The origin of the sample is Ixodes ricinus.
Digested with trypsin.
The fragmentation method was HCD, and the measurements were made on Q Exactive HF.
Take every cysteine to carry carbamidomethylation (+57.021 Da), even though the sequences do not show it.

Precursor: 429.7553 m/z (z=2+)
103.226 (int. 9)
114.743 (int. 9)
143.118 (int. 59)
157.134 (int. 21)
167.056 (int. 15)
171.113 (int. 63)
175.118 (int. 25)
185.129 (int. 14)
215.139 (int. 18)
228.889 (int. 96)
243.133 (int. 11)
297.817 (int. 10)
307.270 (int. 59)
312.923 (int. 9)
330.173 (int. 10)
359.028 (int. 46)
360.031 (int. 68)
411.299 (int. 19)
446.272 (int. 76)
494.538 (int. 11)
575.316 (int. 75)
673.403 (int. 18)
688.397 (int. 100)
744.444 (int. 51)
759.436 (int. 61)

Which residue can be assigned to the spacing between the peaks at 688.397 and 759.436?
It works out to 71.039, which fits alanine (A) (residue mass 71.037).

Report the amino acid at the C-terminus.
The residue is arginine (R).

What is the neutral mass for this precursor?
A neutral mass of 857.496 Da follows from (m/z − 1.00728) × 2.

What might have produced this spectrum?
VALESALR, probability 0.99

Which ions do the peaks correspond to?
| m/z | ion |
|---|---|
| 143.118 | a2 |
| 157.134 | internal-AL-CO |
| 171.113 | b2 |
| 175.118 | y1 |
| 185.129 | internal-AL |
| 215.139 | internal-LE-CO |
| 243.133 | internal-LE |
| 446.272 | y4 |
| 575.316 | y5 |
| 688.397 | y6 |
| 759.436 | y7 |

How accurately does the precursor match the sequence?
The mass error is -1.2 ppm, as the calculated m/z is 429.7558.